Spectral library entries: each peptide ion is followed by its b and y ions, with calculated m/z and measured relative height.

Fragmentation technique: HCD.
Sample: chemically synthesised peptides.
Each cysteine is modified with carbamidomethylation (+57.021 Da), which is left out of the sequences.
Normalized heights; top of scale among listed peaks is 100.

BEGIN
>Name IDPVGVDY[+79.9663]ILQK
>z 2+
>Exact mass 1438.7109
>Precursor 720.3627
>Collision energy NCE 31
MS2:
147.113:7 (y1+)
229.118:8 (b2+)
275.171:6 (y2+)
326.171:9 (b3+)
388.255:8 (y3+)
425.239:3 (b4+)
482.261:3 (b5+)
501.340:3 (y4+)
557.781:6 (y9++)
581.329:3 (b6+)
606.307:100 (y10++)
663.821:5 (y11++)
744.369:9 (y5+)
859.396:26 (y6+)
939.386:1 (b8+)
958.465:11 (y7+)
1015.486:92 (y8+)
1052.470:1 (b9+)
1114.554:15 (y9+)
1211.607:11 (y10+)
1326.634:1 (y11+)
END

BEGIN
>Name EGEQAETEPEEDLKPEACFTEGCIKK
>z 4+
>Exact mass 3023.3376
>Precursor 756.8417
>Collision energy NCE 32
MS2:
147.113:9 (y1+)
187.071:21 (b2+)
275.208:15 (y2+)
316.114:12 (b3+)
388.292:4 (y3+)
418.221:6 (y7++)
444.173:6 (b4+)
491.755:7 (y8++)
515.210:10 (b5+)
548.323:3 (y4+)
571.770:6 (y9++)
605.344:26 (y5+)
644.252:5 (b6+)
717.675:100 (y18+++)
720.336:36 (y12++)
734.387:18 (y6+)
745.300:7 (b7+)
784.384:16 (y13++)
835.434:33 (y7+)
840.926:13 (y14++)
874.342:5 (b8+)
898.440:15 (y15++)
962.961:25 (y16++)
982.503:16 (y8+)
1027.482:20 (y17++)
1076.008:93 (y18++)
1140.530:6 (y19++)
1142.533:9 (y9+)
1191.054:6 (y20++)
1213.570:6 (y10+)
1439.666:53 (y12+)
1567.761:5 (y13+)
END

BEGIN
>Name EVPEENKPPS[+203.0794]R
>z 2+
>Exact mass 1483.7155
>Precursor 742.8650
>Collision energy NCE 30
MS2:
229.118:6 (b2+)
515.762:3 (y7++)
562.283:3 (y3+)
580.283:2 (y8++)
628.810:100 (y9++)
659.336:38 (y4+)
678.344:4 (y10++)
787.431:3 (y5+)
901.474:6 (y6+)
1030.516:5 (y7+)
1159.559:3 (y8+)
1256.612:19 (y9+)
END

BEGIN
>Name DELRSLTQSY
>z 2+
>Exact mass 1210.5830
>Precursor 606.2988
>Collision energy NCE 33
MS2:
182.081:100 (y1+)
245.077:27 (b2+)
269.113:81 (y2+)
301.151:1 (b5++)
357.693:2 (b6++)
358.161:2 (b3+)
397.172:5 (y3+)
408.217:6 (b7++)
472.246:2 (b8++)
514.262:16 (b4+)
515.762:4 (b9++)
601.294:16 (b5+)
714.378:55 (b6+)
815.426:62 (b7+)
854.437:9 (y7+)
943.484:90 (b8+)
967.521:13 (y8+)
1030.516:32 (b9+)
END

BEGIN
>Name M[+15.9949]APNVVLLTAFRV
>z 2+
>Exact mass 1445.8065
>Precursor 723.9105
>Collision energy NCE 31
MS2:
219.080:32 (b2+)
274.187:5 (y2+)
421.256:8 (y3+)
430.175:8 (b4+)
492.293:20 (y4+)
529.244:22 (b5+)
593.341:44 (y5+)
614.874:34 (y11++)
706.425:50 (y6+)
819.509:100 (y7+)
918.577:84 (y8+)
1017.646:24 (y9+)
1131.688:25 (y10+)
1228.741:80 (y11+)
1299.778:5 (y12+)
END

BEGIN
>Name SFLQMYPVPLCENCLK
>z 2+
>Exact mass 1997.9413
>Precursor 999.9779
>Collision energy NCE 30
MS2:
147.113:1 (y1+)
235.108:21 (b2+)
348.192:14 (b3+)
420.228:1 (y3+)
476.250:14 (b4+)
517.244:5 (y8++)
534.270:5 (y4+)
607.291:16 (b5+)
663.313:5 (y5+)
696.836:4 (y11++)
770.354:7 (b6+)
823.344:11 (y6+)
867.407:1 (b7+)
936.428:2 (y7+)
1033.480:71 (y8+)
1132.549:5 (y9+)
1229.602:100 (y10+)
1392.665:27 (y11+)
1523.705:10 (y12+)
END

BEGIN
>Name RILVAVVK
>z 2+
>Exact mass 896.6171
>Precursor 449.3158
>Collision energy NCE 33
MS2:
147.113:44 (y1+)
246.181:24 (y2+)
277.195:4 (b5++)
345.250:2 (y3+)
383.277:3 (b3+)
416.287:2 (y4+)
482.345:13 (b4+)
553.382:76 (b5+)
628.439:1 (y6+)
652.450:100 (b6+)
751.519:28 (b7+)
END